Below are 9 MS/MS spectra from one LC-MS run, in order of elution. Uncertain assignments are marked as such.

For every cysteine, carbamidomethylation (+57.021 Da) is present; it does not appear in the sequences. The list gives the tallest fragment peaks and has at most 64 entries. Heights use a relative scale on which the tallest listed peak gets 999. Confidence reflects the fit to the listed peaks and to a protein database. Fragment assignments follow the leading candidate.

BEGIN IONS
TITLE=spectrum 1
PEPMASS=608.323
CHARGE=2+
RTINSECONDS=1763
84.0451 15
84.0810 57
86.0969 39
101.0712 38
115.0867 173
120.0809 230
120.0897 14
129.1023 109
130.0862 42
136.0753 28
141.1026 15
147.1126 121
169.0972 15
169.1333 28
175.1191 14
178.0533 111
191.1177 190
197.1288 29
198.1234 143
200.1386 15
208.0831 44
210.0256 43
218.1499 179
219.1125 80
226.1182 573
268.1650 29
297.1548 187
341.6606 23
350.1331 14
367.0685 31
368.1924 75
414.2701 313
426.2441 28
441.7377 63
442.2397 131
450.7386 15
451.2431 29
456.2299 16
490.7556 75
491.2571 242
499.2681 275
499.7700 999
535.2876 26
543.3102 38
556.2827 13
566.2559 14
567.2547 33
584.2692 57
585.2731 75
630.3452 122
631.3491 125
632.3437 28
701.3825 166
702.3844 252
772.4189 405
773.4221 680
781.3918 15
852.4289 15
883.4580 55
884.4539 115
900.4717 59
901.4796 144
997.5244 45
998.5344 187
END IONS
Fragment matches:
- 84.0451: immonium E-H2O
- 84.0810: immonium K-NH3
- 101.0712: immonium Q
- 120.0809: immonium F
- 129.1023: y1-H2O
- 130.0862: y1-NH3
- 147.1126: y1
- 191.1177: a2
- 200.1386: y2-H2O
- 218.1499: y2
- 219.1125: b2
- 268.1650: internal-PVA
- 297.1548: internal-APQ
- 368.1924: internal-APQA
- 414.2701: y4
- 441.7377: y9-H2O++
- 450.7386: y9++
- 490.7556: y10-NH3++
- 499.2681: y10++
- 543.3102: y5
- 584.2692: internal-PQAASE
- 630.3452: y6
- 701.3825: y7
- 772.4189: y8
- 883.4580: y9-NH3
- 900.4717: y9
- 997.5244: y10
Interpretation: FAPQAASEPVAK - 0.99
Observed mass: 1214.631 Da

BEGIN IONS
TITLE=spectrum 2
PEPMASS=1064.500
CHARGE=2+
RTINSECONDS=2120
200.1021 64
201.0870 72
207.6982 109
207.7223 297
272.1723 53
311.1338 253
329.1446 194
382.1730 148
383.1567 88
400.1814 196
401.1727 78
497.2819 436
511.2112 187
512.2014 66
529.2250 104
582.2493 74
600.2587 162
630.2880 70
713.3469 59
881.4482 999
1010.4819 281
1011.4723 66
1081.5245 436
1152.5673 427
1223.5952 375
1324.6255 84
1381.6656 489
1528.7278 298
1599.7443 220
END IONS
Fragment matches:
- 200.1021: internal-AQ
- 201.0870: b2
- 272.1723: y2
- 311.1338: b3-H2O
- 329.1446: b3
- 382.1730: b4-H2O
- 383.1567: b4-NH3
- 400.1814: b4
- 497.2819: y4
- 511.2112: b5-H2O
- 512.2014: b5-NH3
- 529.2250: b5
- 582.2493: b6-H2O
- 600.2587: b6
- 713.3469: y6
- 881.4482: y8
- 1010.4819: y9
- 1081.5245: y10
- 1152.5673: y11
- 1223.5952: y12
- 1324.6255: y13
- 1381.6656: y14
- 1528.7278: y15
- 1599.7443: y16
Interpretation: EAQAEAFGTAAAEPASEPQPR - 0.99
Observed mass: 2126.985 Da

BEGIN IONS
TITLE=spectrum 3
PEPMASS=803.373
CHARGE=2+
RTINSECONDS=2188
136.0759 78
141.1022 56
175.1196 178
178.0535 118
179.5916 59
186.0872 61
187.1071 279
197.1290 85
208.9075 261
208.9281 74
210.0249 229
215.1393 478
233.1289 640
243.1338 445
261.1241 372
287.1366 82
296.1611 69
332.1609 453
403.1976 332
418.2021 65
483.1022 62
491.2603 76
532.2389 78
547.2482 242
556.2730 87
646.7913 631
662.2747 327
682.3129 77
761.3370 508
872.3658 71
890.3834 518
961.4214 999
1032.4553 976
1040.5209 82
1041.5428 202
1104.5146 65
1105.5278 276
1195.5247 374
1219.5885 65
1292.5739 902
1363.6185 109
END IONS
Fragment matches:
- 136.0759: immonium Y
- 175.1196: y1
- 215.1393: a2
- 233.1289: internal-PY-CO
- 243.1338: b2
- 261.1241: internal-PY
- 287.1366: y2-NH3
- 296.1611: b3-H2O
- 332.1609: internal-APY
- 403.1976: internal-APYA
- 418.2021: y3
- 532.2389: internal-PYAAE
- 547.2482: y4
- 556.2730: b5-H2O
- 646.7913: y11++
- 662.2747: y5
- 682.3129: y12++
- 761.3370: y6
- 872.3658: y7-H2O
- 890.3834: y7
- 961.4214: y8
- 1032.4553: y9
- 1195.5247: y10
- 1292.5739: y11
- 1363.6185: y12
Interpretation: EIAPYAAEVDENER - 0.99
Observed mass: 1604.731 Da

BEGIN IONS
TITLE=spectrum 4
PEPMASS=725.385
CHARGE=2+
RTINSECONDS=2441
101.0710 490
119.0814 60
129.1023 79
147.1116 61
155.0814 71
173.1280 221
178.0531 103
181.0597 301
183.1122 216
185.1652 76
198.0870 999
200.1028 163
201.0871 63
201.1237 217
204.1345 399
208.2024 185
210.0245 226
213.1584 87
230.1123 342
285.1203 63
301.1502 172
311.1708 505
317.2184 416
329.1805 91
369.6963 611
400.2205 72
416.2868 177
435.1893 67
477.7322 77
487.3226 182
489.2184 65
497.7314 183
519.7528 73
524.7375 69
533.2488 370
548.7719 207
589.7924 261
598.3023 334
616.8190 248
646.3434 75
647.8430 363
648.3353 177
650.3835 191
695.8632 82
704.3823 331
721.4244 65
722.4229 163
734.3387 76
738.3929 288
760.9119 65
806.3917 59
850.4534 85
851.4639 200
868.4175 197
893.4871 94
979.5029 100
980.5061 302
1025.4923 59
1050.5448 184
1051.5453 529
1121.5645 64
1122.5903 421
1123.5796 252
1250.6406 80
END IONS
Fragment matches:
- 101.0710: immonium Q
- 129.1023: y1-H2O
- 147.1116: y1
- 173.1280: a2
- 183.1122: b2-H2O
- 201.1237: b2
- 204.1345: y2
- 301.1502: internal-TQA
- 311.1708: b3-H2O
- 317.2184: y3
- 329.1805: b3
- 400.2205: b4
- 416.2868: y4
- 435.1893: internal-EAYA
- 487.3226: y5
- 616.8190: y12-NH3++
- 650.3835: y6
- 721.4244: y7
- 850.4534: y8
- 979.5029: y9
- 1050.5448: y10
- 1121.5645: y11
Interpretation: VTQAAEEAYAVIGK - 0.99
Observed mass: 1448.755 Da

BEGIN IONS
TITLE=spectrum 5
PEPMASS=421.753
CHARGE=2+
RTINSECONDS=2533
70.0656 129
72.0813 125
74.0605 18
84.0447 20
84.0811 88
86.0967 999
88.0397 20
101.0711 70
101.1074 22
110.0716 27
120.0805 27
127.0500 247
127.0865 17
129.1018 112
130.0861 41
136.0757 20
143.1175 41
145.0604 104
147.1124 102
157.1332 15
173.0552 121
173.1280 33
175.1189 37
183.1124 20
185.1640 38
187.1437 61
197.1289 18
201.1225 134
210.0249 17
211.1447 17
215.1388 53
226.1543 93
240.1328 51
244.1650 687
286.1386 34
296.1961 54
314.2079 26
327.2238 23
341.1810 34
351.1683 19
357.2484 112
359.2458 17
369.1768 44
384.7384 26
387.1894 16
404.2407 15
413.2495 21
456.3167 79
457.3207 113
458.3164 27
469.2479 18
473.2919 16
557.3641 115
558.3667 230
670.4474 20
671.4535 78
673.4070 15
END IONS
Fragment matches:
- 70.0656: immonium P
- 72.0813: immonium V
- 74.0605: immonium T
- 84.0811: immonium K-NH3
- 86.0967: immonium L/I
- 88.0397: immonium D
- 101.1074: immonium K
- 129.1018: y1-H2O
- 130.0861: y1-NH3
- 145.0604: a2
- 147.1124: y1
- 173.0552: b2
- 173.1280: internal-TV-CO
- 183.1124: internal-TV-H2O
- 187.1437: internal-LT-CO
- 197.1289: internal-LT-H2O
- 201.1225: internal-TV
- 211.1447: internal-LP
- 215.1388: internal-LT
- 226.1543: y2-H2O
- 244.1650: y2
- 286.1386: b3
- 296.1961: internal-LTV-H2O
- 314.2079: internal-LTV
- 357.2484: y3
- 369.1768: b4-H2O
- 387.1894: b4
- 456.3167: y4
- 557.3641: y5
- 670.4474: y6
Interpretation: GDLTVLPK - 0.99
Observed mass: 841.491 Da

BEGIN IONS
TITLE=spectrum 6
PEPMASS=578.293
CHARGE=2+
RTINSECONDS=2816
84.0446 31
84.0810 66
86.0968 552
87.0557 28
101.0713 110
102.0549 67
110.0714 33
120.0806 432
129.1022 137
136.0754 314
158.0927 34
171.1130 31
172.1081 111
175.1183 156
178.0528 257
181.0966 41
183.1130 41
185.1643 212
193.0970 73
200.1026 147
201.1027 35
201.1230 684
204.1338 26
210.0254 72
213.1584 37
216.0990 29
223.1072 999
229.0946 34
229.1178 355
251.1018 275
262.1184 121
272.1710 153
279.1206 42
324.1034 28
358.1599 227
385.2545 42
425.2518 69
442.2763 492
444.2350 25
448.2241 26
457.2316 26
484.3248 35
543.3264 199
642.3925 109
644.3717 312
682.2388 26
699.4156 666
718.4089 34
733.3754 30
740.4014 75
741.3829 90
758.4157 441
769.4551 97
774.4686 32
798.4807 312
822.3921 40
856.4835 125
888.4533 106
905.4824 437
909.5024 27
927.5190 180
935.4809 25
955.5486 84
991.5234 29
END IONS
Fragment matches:
- 86.0968: immonium L/I
- 87.0557: immonium N
- 120.0806: immonium F
- 136.0754: immonium Y
- 158.0927: y1-NH3
- 171.1130: internal-LG
- 175.1183: y1
- 216.0990: internal-NT
- 223.1072: a2
- 251.1018: b2
- 262.1184: internal-FN
- 425.2518: y4-NH3
- 442.2763: y4
- 444.2350: y8-H2O++
- 543.3264: y5
- 644.3717: y6
- 740.4014: y7-H2O
- 741.3829: y7-NH3
- 758.4157: y7
- 888.4533: y8-NH3
- 905.4824: y8
Interpretation: SYFNTTPLGR - 0.99
Observed mass: 1154.571 Da

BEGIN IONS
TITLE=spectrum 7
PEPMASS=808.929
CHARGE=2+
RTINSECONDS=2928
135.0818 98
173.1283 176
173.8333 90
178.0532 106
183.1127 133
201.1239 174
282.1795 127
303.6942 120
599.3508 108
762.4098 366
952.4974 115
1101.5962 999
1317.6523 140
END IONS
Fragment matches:
- 173.1283: a2
- 183.1127: b2-H2O
- 201.1239: b2
- 282.1795: b3-H2O
- 599.3508: y5
- 762.4098: y6
- 1101.5962: y9
- 1317.6523: y11
Interpretation: VTVTDPLEYPDLVR - 0.90
Observed mass: 1615.843 Da

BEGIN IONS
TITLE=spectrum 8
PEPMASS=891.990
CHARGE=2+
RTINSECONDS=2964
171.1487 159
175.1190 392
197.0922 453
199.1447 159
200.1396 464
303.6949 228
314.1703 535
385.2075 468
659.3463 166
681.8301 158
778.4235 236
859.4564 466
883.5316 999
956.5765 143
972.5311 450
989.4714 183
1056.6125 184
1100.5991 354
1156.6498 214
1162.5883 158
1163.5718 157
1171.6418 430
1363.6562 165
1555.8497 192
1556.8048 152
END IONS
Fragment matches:
- 175.1190: y1
- 200.1396: a2
- 385.2075: internal-LPSS
- 659.3463: y6
- 778.4235: y15++
- 859.4564: y8
- 972.5311: y9
- 1100.5991: y10
- 1171.6418: y11
- 1555.8497: y15
Interpretation: NLPSSLAQLSLGEQVAR - 0.90
Observed mass: 1781.965 Da

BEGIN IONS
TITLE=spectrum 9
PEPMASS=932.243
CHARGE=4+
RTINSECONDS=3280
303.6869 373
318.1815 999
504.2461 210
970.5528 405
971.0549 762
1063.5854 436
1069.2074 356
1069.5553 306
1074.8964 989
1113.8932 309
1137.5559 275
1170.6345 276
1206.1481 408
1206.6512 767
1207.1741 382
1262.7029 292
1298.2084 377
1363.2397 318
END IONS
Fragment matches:
- 318.1815: b3
- 504.2461: b5
- 970.5528: y20++
- 971.0549: y20++ 13C
- 1063.5854: y22++
- 1074.8964: y33+++
- 1170.6345: y24++
- 1206.1481: y25++
- 1206.6512: y25++ 13C
- 1262.7029: y26++
- 1298.2084: y27++
Interpretation: AFVADPENSAEALATLADVRPAGPHNVANALAAAALAR - 0.60
Observed mass: 3724.943 Da

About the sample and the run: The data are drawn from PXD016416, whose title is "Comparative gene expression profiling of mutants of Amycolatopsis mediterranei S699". The biological material was derived from Amycolatopsis mediterranei S699. Experimental condition: material: cells. The digestion used trypsin. The instrument in this experiment was Q Exactive.